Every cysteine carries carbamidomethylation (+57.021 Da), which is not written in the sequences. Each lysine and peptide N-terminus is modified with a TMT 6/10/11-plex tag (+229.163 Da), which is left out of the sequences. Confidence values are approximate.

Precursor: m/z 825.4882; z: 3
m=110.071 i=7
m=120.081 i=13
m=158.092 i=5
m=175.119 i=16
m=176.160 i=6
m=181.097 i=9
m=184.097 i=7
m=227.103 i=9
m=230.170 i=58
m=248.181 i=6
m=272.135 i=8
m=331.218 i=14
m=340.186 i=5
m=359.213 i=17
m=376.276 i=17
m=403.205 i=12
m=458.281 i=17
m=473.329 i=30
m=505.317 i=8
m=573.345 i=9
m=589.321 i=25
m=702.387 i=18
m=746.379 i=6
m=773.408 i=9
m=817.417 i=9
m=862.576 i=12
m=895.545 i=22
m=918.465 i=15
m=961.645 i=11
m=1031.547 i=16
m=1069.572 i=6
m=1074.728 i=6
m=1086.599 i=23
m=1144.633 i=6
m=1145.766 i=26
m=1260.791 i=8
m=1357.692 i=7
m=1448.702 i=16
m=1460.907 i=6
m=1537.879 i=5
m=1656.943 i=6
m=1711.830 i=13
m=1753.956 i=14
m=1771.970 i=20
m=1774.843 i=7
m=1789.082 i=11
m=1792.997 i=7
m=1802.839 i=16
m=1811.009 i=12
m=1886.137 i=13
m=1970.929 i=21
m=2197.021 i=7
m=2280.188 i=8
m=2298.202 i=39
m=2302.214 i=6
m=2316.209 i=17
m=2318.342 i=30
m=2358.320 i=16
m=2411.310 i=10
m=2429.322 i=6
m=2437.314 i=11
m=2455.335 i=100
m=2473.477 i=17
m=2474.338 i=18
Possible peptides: {"EVMPSIQSLDALVKEK": "high, 99%"}
PTMs: only the fixed ones
Chemical formula: C102[13C]12H195N22[15N]3O32S
Theoretical neutral mass: 2473.4434 Da
Species: Homo sapiens
Observed mass: 2473.443 Da
Order not shown by the fragments: I6-Q7, S8-L9
Assigned peaks:
m=110.071 i=7 = n/a
m=120.081 i=13 = n/a
m=158.092 i=5 = n/a
m=175.119 i=16 = n/a
m=176.160 i=6 = n/a
m=181.097 i=9 = n/a
m=184.097 i=7 = n/a
m=227.103 i=9 = n/a
m=230.170 i=58 = whole tag
m=248.181 i=6 = n/a
m=272.135 i=8 = n/a
m=331.218 i=14 = a1
m=340.186 i=5 = n/a
m=359.213 i=17 = b1
m=376.276 i=17 = y1
m=403.205 i=12 = n/a
m=458.281 i=17 = b2
m=473.329 i=30 = n/a
m=505.317 i=8 = y2
m=573.345 i=9 = n/a
m=589.321 i=25 = b3
m=702.387 i=18 = n/a
m=746.379 i=6 = n/a
m=773.408 i=9 = b5
m=817.417 i=9 = n/a
m=862.576 i=12 = y3
m=895.545 i=22 = n/a
m=918.465 i=15 = n/a
m=961.645 i=11 = y4
m=1031.547 i=16 = n/a
m=1069.572 i=6 = n/a
m=1074.728 i=6 = y5
m=1086.599 i=23 = n/a
m=1144.633 i=6 = n/a
m=1145.766 i=26 = y6
m=1260.791 i=8 = y7
m=1357.692 i=7 = n/a
m=1448.702 i=16 = n/a
m=1460.907 i=6 = y9
m=1537.879 i=5 = n/a
m=1656.943 i=6 = n/a
m=1711.830 i=13 = n/a
m=1753.956 i=14 = n/a
m=1771.970 i=20 = n/a
m=1774.843 i=7 = n/a
m=1789.082 i=11 = y12
m=1792.997 i=7 = n/a
m=1802.839 i=16 = n/a
m=1811.009 i=12 = n/a
m=1886.137 i=13 = y13
m=1970.929 i=21 = n/a
m=2197.021 i=7 = n/a
m=2280.188 i=8 = n/a
m=2298.202 i=39 = n/a
m=2302.214 i=6 = n/a
m=2316.209 i=17 = n/a
m=2318.342 i=30 = n/a
m=2358.320 i=16 = n/a
m=2411.310 i=10 = n/a
m=2429.322 i=6 = n/a
m=2437.314 i=11 = n/a
m=2455.335 i=100 = n/a
m=2473.477 i=17 = n/a
m=2474.338 i=18 = n/a

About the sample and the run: This one is from Homo sapiens. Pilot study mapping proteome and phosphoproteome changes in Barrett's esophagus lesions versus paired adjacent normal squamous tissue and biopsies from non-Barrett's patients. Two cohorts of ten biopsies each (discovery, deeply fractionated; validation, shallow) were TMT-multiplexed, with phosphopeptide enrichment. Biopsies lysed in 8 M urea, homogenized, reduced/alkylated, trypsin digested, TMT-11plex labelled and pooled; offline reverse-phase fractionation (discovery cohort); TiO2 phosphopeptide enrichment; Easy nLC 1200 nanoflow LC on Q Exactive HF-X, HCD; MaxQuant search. Recorded for this sample: material: esophageal biopsy; multiplexed: Barrett's esophagus, paired adjacent normal and non-Barrett's control biopsies. Protease used: trypsin. Run on Q Exactive HF-X. Charge deconvolution was applied to those fragments whose charge was readable.